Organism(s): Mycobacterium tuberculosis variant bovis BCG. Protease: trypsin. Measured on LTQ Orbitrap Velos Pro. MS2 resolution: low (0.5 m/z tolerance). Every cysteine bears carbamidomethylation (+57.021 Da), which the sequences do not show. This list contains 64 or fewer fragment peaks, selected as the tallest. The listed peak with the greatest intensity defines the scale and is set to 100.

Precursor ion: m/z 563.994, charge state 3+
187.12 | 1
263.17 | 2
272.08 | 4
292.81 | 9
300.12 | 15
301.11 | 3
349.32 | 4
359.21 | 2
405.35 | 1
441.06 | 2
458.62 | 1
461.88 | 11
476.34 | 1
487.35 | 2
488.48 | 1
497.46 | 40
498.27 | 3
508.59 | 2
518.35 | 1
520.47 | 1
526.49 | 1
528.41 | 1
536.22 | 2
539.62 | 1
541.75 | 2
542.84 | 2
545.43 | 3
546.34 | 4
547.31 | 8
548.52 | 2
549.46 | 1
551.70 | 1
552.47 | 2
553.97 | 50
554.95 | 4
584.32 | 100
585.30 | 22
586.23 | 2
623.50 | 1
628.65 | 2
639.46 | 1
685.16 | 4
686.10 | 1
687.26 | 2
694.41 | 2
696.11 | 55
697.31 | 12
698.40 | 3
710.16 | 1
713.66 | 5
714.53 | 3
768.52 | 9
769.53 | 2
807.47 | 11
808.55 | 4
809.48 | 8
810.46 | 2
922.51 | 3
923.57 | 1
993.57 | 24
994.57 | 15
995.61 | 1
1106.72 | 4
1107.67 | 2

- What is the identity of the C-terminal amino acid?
  It is arginine (R).

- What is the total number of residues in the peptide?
  Residues: 15.

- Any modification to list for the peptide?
  No, nothing to report.

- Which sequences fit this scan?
  LWPELGLLALPQSPR
ID confidence: almost certain, 99%

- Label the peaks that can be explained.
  {"y5": 584.32, "y13^2": 696.11, "b10^2": 553.97, "b9^2": 497.46, "b9": 993.57, "y5 isotope": 585.30, "b2": 300.12, "b8^2": 461.88, "y7": 768.52, "y5^2": 292.81, "b7": 809.48, "b10": 1106.72, "b8": 922.51, "y3": 359.21, "b7 isotope": 810.46, "y7 isotope": 769.53, "b10 isotope": 1107.67, "b8 isotope": 923.57}

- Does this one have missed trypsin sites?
  It has none.

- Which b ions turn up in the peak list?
  b2, b7, b8, b9 and b10.

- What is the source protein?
  tRNA (guanine-N(7)-)-methyltransferase (trmB, P9WFY9), residues 49 to 63.